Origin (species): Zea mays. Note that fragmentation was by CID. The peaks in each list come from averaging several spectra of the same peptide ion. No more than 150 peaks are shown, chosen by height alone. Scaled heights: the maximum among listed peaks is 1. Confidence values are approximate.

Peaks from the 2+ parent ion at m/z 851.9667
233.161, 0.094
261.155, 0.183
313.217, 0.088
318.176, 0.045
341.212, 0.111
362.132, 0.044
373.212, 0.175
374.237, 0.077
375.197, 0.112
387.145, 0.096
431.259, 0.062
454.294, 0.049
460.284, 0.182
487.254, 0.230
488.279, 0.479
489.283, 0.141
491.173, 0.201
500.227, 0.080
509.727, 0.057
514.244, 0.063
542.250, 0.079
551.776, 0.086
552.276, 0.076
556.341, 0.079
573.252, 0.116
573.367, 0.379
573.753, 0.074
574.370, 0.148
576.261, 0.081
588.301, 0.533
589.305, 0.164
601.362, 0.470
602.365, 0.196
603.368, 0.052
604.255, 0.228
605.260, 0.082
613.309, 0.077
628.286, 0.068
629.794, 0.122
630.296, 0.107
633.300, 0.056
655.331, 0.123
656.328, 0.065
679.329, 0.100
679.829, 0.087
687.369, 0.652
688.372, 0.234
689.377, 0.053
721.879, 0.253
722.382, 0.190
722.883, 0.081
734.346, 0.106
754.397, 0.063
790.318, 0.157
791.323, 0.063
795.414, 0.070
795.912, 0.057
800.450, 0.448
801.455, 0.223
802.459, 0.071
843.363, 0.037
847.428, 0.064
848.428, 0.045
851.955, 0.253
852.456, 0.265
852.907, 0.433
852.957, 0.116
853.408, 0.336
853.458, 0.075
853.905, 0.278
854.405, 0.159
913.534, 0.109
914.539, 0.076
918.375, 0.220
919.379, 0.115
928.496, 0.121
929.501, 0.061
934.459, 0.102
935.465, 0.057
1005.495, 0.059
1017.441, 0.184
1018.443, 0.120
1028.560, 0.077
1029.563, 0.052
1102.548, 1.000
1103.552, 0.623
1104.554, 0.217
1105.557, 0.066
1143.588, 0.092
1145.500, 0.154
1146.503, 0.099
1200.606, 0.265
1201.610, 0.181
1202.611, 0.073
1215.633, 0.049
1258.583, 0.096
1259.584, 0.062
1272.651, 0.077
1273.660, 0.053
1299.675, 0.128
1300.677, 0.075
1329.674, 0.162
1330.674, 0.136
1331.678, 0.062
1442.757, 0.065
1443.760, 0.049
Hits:
* IFIGGLPASLTEDELK, almost certain, 99%
Modifications: none; Chemical formula: C78H127N17O25; Intensity explained: 45%; Cleavages seen: 11 of 15
Peaks accounted for:
| m/z | ion |
|---|---|
| 233.161 | a2 |
| 261.155 | b2 |
| 318.176 | int. FIG |
| 341.212 | int. IGGL |
| 374.237 | b3 |
| 375.197 | int. FIGG |
| 431.259 | b4 |
| 460.284 | a5 |
| 488.279 | b5 |
| 489.283 | b5 isotope |
| 551.776 | y10++ |
| 552.276 | y10++ isotope |
| 573.367 | a6 |
| 574.370 | a6 isotope |
| 601.362 | b6 |
| 602.365 | b6 isotope |
| 603.368 | b6 2nd isotope |
| 633.300 | y5 |
| 721.879 | y14++ |
| 722.382 | y14++ isotope |
| 722.883 | y14++ 2nd isotope |
| 734.346 | y6 |
| 795.414 | y15++ |
| 795.912 | y15++ isotope |
| 847.428 | y7 |
| 848.428 | y7 isotope |
| 851.955 | precursor++ |
| 852.456 | precursor++ isotope |
| 852.957 | precursor++ 2nd isotope |
| 853.458 | precursor++ 3rd isotope |
| 934.459 | y8 |
| 935.465 | y8 isotope |
| 1005.495 | y9 |
| 1102.548 | y10 |
| 1103.552 | y10 isotope |
| 1104.554 | y10 2nd isotope |
| 1105.557 | y10 3rd isotope |
| 1215.633 | y11 |
| 1272.651 | y12 |
| 1273.660 | y12 isotope |
| 1329.674 | y13 |
| 1330.674 | y13 isotope |
| 1331.678 | y13 2nd isotope |
| 1442.757 | y14 |
| 1443.760 | y14 isotope |